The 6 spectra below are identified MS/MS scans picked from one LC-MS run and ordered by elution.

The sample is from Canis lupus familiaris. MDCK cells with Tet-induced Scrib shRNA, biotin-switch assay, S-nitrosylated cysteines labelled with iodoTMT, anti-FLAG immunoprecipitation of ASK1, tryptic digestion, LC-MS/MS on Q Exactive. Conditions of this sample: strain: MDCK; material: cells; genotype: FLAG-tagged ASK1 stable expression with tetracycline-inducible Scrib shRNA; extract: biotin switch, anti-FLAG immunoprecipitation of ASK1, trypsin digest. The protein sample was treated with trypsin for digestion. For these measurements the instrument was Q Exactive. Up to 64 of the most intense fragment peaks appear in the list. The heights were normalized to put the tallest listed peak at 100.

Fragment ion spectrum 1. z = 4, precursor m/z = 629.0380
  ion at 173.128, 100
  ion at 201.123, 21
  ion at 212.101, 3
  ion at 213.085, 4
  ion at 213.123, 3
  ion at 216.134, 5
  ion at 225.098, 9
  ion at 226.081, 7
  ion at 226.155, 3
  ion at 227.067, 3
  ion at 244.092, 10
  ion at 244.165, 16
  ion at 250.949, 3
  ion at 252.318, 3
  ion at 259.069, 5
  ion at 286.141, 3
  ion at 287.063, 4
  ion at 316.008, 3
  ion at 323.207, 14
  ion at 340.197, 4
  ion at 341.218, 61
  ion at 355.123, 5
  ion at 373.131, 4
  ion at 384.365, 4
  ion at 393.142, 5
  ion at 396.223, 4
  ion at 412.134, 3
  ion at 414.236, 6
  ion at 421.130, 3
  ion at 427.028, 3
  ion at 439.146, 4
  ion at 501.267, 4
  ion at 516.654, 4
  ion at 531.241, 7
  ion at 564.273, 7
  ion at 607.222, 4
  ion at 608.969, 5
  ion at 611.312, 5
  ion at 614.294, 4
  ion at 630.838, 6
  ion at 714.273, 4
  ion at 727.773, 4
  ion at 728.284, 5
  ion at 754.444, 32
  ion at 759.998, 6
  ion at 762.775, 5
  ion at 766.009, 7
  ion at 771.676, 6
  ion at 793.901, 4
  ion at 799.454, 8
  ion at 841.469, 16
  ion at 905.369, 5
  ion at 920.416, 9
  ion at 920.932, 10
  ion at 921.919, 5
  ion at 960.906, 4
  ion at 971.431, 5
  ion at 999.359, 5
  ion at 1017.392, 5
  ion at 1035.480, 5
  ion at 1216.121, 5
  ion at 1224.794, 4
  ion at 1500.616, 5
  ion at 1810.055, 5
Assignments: 244.17 is y2 +PK, 341.22 is y3 +P, 754.44 is y7, 841.47 is y8 +S, 564.27 is y10++ +C[+45.9877]H, 1500.62 is y13 +EED, 920.42 is y16++ +PNK, 1035.48 is y18++ +ET, 771.68 is y20+++ +EN, 201.12 is b2 +SL, 226.16 is y2-H2O, 323.21 is y3-H2O, 173.13 is a2, 212.10 is int. PN, 216.13 is int. SK, 225.10 is int. HS, 226.08 is int. EN-H2O, 244.09 is int. EN, 259.07 is int. C[+45.9877]H-CO, 286.14 is int. SPT, 287.06 is int. C[+45.9877]H, 340.20 is int. PNK, 355.12 is int. ENE-H2O, 373.13 is int. ENE, 414.24 is int. PTSK
Rank 1: SLENETPNKEEDC[+45.9877]HSPTSKPPK
Match confidence: very likely
Species: Canis lupus
Measured neutral mass: 2512.123 Da

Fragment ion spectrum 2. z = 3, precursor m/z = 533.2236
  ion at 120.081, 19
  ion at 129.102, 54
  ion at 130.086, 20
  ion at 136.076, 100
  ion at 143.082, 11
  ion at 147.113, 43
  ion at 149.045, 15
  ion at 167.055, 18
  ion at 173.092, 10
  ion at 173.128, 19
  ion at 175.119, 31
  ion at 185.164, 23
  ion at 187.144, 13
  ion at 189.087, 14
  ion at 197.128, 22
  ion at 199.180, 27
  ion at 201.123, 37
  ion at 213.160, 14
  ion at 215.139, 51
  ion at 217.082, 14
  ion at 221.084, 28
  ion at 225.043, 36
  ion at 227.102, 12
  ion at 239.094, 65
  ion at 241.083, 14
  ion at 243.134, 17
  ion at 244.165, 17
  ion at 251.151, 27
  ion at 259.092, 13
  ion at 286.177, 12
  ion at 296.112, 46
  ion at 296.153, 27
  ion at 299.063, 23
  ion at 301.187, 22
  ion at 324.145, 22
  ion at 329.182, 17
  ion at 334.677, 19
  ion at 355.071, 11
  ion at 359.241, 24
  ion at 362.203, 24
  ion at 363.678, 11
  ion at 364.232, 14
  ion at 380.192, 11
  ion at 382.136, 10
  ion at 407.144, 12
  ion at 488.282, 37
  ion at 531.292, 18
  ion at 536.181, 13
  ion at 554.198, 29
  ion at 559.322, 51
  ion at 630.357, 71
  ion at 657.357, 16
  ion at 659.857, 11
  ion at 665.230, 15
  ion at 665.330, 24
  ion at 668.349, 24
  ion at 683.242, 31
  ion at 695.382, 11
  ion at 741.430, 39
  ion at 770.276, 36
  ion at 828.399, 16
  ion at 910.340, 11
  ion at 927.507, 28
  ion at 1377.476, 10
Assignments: 147.11 is y1 +K, 296.11 is y2 +C[+45.9877], 554.20 is y4 +EE, 683.24 is y5 +E, 770.28 is y6 +S, 665.33 is b6, 828.40 is b7 +Y, 129.10 is y1-H2O, 130.09 is y1-NH3, 407.14 is y3-H2O, 665.23 is y5-H2O, 199.18 is a2, 380.19 is int. IHE, 382.14 is int. HED, 136.08 is immonium Y
Rank 1: IIHEDGYSEEEC[+45.9877]K
Match confidence: very likely
Species: Canis lupus
Measured neutral mass: 1596.649 Da

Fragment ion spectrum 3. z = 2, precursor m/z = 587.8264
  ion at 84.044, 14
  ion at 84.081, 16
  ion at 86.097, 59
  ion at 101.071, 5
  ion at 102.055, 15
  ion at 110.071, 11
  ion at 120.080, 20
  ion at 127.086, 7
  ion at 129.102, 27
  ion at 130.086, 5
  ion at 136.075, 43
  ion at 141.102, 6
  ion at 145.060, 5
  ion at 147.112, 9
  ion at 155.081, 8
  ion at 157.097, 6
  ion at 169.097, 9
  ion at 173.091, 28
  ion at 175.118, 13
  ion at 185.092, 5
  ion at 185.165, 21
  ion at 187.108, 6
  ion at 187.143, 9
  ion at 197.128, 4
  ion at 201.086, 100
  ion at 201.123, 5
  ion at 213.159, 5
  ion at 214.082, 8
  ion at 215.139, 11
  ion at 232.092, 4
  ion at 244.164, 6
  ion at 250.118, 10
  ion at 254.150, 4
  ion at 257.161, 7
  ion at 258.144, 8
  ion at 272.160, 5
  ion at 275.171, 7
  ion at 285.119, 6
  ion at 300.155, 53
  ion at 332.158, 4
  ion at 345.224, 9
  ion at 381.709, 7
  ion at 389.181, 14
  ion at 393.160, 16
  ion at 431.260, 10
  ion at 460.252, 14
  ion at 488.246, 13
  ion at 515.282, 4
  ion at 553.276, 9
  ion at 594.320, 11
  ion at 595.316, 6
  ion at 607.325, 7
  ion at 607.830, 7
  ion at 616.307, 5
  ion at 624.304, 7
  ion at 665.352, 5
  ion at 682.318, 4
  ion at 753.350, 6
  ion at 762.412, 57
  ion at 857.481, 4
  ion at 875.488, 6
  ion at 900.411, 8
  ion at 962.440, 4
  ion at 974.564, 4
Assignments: 147.11 is y1 +K, 275.17 is y2 +Q, 431.26 is y4 +GV, 594.32 is y5 +Y, 762.41 is y7 +PA, 381.71 is y7++, 875.49 is y8 +I, 974.56 is y9 +V, 201.09 is b2 +AE, 300.16 is b3 +V, 129.10 is y1-H2O, 130.09 is y1-NH3, 257.16 is y2-H2O, 258.14 is y2-NH3, 173.09 is a2, 272.16 is a3, 141.10 is int. PA-CO, 157.10 is int. GV, 169.10 is int. PA, 185.17 is int. VI-CO, 213.16 is int. VI, 332.16 is int. PAY, 389.18 is int. PAYG, 488.25 is int. PAYGV, 616.31 is int. PAYGVQ, 84.04 is immonium E-H2O, 84.08 is immonium K-NH3, 86.10 is immonium L/I, 101.07 is immonium Q, 102.06 is immonium E, 136.08 is immonium Y
Rank 1: AEVIPAYGVQK
Match confidence: near certain
Molecular formula: C54H87N13O16
Matched intensity: 70%
Species: Canis lupus
Measured neutral mass: 1173.638 Da

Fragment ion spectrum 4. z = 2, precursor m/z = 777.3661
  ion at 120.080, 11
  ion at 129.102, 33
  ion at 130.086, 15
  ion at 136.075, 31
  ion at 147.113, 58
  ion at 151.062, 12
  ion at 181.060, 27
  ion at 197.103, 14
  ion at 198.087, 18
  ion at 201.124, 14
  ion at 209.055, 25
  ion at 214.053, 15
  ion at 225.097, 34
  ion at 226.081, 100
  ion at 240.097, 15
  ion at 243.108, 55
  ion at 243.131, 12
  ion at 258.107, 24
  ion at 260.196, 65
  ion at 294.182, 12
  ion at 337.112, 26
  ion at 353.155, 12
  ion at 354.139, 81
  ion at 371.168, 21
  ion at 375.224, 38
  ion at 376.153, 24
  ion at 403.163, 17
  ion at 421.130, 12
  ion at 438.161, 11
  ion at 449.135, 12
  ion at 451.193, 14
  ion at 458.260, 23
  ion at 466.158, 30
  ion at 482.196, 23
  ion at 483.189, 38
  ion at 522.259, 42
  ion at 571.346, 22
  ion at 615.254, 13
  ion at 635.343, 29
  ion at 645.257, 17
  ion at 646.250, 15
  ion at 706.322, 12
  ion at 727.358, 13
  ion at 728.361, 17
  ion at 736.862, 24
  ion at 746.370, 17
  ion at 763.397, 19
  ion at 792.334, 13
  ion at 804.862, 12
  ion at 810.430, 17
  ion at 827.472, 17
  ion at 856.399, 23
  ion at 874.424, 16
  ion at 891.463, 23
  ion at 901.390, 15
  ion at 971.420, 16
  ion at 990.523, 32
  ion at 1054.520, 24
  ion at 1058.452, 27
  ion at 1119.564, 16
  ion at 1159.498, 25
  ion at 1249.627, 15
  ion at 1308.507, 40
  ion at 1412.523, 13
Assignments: 147.11 is y1 +K, 260.20 is y2 +I, 375.22 is y3 +D, 522.26 is y4 +M[Oxidation], 635.34 is y5 +L, 763.40 is y6 +Q, 891.46 is y7 +Q, 1054.52 is y8 +Y, 243.11 is b2 +QN, 371.17 is b3 +Q, 129.10 is y1-H2O, 130.09 is y1-NH3, 458.26 is y4-CH4SO, 571.35 is y5-CH4SO, 746.37 is y6-NH3, 874.42 is y7-NH3, 990.52 is y8-CH4SO, 1119.56 is y9-CH4SO, 225.10 is b2-H2O, 226.08 is b2-NH3, 353.16 is b3-H2O, 354.14 is b3-NH3, 482.20 is b4-H2O, 483.19 is b4-NH3, 645.26 is b5-H2O, 646.25 is b5-NH3, 901.39 is b7-H2O, 240.10 is int. QE-H2O, 258.11 is int. QE, 376.15 is int. LM[Oxidation]D, 136.08 is immonium Y
Rank 1: QNQEYQQLM[Oxidation]DIK
Match confidence: near certain
Molecular formula: C65H104N18O24S
Matched intensity: 63%
Measured neutral mass: 1552.718 Da

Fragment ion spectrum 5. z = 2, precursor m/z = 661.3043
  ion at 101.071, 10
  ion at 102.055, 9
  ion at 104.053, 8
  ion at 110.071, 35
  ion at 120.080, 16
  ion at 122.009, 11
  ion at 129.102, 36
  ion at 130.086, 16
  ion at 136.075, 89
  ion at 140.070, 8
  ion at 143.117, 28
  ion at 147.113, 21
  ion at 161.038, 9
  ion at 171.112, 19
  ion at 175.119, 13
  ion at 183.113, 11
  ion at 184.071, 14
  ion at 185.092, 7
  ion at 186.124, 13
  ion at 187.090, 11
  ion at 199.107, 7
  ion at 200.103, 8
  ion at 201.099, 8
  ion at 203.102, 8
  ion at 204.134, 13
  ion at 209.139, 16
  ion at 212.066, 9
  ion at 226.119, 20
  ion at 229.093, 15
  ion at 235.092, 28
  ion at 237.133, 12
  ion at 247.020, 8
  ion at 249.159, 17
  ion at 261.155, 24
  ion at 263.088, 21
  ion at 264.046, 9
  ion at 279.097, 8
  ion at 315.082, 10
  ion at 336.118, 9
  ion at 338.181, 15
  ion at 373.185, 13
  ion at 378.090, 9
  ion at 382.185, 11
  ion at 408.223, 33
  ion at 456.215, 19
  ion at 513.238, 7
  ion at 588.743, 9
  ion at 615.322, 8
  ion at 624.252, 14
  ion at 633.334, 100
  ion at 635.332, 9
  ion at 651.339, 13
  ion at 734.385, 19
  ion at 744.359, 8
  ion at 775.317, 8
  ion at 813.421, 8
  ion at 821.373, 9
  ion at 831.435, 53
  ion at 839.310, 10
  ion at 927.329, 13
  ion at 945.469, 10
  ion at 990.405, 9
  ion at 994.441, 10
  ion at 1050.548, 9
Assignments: 147.11 is y1 +K, 204.13 is y2 +G, 261.16 is y3 +G, 408.22 is y4 +F, 633.33 is y6 +PQ, 734.39 is y7 +T, 831.44 is y8 +P, 945.47 is y9 +N, 263.09 is b2 +LC[+45.9877], 129.10 is y1-H2O, 130.09 is y1-NH3, 186.12 is y2-H2O, 813.42 is y8-H2O, 235.09 is a2, 373.19 is int. PQF, 378.09 is int. C[+45.9877]NN, 101.07 is immonium Q, 120.08 is immonium F
Rank 1: LC[+45.9877]NNPTPQFGGK
Match confidence: very likely
Measured neutral mass: 1320.594 Da

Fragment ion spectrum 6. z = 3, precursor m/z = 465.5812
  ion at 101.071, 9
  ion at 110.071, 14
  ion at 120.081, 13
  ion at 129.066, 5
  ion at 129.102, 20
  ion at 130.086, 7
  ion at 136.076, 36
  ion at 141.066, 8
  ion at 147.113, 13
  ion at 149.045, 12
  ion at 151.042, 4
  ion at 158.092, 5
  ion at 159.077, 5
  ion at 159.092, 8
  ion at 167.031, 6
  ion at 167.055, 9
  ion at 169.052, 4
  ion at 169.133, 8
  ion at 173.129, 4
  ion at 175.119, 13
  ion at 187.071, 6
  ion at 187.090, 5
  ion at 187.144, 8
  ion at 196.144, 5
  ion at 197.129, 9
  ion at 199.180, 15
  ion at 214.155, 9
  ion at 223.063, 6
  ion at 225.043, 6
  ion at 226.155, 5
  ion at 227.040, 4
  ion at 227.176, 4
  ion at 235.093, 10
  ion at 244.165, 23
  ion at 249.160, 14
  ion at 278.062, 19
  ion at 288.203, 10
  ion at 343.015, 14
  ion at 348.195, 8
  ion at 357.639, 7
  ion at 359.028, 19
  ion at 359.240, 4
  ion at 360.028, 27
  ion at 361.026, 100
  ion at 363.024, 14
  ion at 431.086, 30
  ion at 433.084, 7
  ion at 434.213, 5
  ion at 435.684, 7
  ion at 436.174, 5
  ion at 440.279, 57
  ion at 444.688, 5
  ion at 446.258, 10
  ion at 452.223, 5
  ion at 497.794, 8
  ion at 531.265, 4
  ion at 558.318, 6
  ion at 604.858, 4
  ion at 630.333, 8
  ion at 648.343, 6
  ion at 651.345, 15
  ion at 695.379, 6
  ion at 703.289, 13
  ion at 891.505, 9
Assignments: 147.11 is y1 +K, 244.17 is y2 +P, 558.32 is y6, 695.38 is y7 +H, 348.20 is y7++, 891.51 is y9 +PV, 446.26 is y9++, 129.10 is y1-H2O, 130.09 is y1-NH3, 226.16 is y2-H2O, 235.09 is a2, 101.07 is immonium Q, 110.07 is immonium H
Rank 1: LC[+45.9877]QIPVHGASVPK
Match confidence: very likely
Measured neutral mass: 1393.722 Da